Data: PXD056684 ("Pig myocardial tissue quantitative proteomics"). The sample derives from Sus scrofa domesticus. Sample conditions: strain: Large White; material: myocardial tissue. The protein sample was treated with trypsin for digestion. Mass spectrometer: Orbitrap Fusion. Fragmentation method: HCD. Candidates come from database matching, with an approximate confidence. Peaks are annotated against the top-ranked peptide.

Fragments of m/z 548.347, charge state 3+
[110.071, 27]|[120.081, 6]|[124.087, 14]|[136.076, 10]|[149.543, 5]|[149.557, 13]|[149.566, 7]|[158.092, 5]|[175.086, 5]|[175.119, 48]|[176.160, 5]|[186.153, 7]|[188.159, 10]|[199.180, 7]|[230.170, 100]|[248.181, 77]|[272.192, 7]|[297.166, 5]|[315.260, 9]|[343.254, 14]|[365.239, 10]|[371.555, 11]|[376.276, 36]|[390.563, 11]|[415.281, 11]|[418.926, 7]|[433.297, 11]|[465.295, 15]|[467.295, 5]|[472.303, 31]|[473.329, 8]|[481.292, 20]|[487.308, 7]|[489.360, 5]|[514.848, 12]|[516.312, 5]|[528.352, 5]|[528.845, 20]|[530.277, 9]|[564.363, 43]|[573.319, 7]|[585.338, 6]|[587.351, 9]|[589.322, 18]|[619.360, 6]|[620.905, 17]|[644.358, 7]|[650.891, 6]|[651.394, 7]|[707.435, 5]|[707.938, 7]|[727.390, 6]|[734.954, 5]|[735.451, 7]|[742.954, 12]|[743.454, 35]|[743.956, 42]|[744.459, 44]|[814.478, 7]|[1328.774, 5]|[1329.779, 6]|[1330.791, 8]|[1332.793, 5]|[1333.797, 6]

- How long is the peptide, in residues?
  Number of residues: 10.

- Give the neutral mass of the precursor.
  Applying (m/z − 1.00728) × 3 yields 1642.019 Da.

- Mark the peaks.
  158.092 = y1-NH3, 175.119 = y1, 230.170 = whole tag, 315.260 = a1, 343.254 = b1, 415.281 = b3 2+, 472.303 = b4 2+, 516.312 = y4, 528.845 = b5 2+, 564.363 = b6 2+, 587.351 = y5, 620.905 = b7 2+, 650.891 = y9 2+, 651.394 = y9 2+ 13C, 734.954 = b9 2+, 735.451 = b9 2+ 13C, 814.478 = y7

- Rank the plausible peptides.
  [+229.1629]-LK[+229.1629]ENIAIVER, 99%